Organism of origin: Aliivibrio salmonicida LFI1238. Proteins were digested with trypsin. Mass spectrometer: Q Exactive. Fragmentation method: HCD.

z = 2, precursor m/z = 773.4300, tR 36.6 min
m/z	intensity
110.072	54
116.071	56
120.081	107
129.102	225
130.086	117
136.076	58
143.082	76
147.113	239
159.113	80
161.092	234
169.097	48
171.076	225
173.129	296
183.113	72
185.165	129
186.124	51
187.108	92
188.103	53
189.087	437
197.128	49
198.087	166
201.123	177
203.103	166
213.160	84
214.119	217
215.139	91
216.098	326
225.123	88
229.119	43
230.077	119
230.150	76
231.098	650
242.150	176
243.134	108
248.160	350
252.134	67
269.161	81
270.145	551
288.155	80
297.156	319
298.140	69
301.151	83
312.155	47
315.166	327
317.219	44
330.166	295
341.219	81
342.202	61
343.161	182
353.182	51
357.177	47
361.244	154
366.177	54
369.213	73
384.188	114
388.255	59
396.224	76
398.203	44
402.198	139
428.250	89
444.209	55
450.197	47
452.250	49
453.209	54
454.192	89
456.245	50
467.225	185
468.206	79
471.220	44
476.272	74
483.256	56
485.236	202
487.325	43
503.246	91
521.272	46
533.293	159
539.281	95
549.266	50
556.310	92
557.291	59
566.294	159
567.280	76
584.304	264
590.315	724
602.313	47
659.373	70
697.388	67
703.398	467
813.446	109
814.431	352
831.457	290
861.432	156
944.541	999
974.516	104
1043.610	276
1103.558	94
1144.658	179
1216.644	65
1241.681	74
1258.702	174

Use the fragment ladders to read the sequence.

The precursor m/z of 773.4300 at charge 2+ translates to a neutral mass of 1544.845 Da.

y ladder, read from the C-terminal end, beginning with water plus a proton (19.018):
y1 147.113: +128.095 = K
y2 248.160: +101.047 = T
y3 361.244: +113.084 = L/I
y4 476.272: +115.028 = D
y5 533.293: +57.021 = G
y6 590.315: +57.022 = G
y7 703.398: +113.083 = L/I
y8 831.457: +128.059 = Q
y9 944.541: +113.084 = L/I
y10 1043.610: +99.069 = V
y11 1144.658: +101.048 = T
y12 1258.702: +114.044 = N
Mass difference, last y ion to MH+: 287.15 = a gap (could be M + R, in either order)

b series, N-terminal end first, starting from the mass of a proton (1.007):
b2 189.087: +188.080 = a gap (could be G + M, or S + T, in either order)
b3 288.155: +99.068 = V
b4 402.198: +114.043 = N
b5 503.246: +101.048 = T
b6 602.313: +99.067 = V

That gives <gap 188.080>VNTVLQLGGDLTK; these steps do not settle the rest. Any L could be I.

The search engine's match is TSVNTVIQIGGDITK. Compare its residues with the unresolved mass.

188.080 Da is TS, whose residues add up to 188.080.
The peptide's calculated mass is 1544.841 Da.

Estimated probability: 99%
Fragment annotation: 129.10: y1-H2O, 130.09: y1-NH3, 147.11: y1, 159.11: internal-SV-CO, 161.09: a2, 169.10: internal-SV-H2O, 171.08: b2-H2O, 173.13: internal-TV-CO, 183.11: internal-TV-H2O, 185.17: internal-VI-CO, 186.12: internal-VN-CO, 187.11: internal-SV, 188.10: internal-NT-CO, 189.09: b2, 197.13: internal-IT-H2O, 198.09: internal-NT-H2O, 201.12: internal-TV, 213.16: internal-VI, 214.12: internal-VN, 215.14: internal-IT, 216.10: internal-NT, 229.12: internal-DI, 230.08: internal-GGD, 230.15: y2-H2O, 242.15: internal-IQ, 248.16: y2, 270.15: b3-H2O, 288.16: b3, 297.16: internal-VNT-H2O, 301.15: internal-SVN, 312.16: internal-DIT-H2O, 315.17: internal-VNT, 330.17: internal-DIT, 341.22: internal-VIQ, 343.16: internal-IGGD, 361.24: y3, 384.19: b4-H2O, 402.20: b4, 428.25: internal-NTVI, 476.27: y4, 485.24: b5-H2O, 503.25: b5, 533.29: y5, 584.30: b6-H2O, 590.32: y6, 602.31: b6, 697.39: b7-H2O, 703.40: y7, 813.45: y8-H2O, 814.43: y8-NH3, 831.46: y8, 944.54: y9, 1043.61: y10, 1144.66: y11, 1241.68: y12-NH3, 1258.70: y12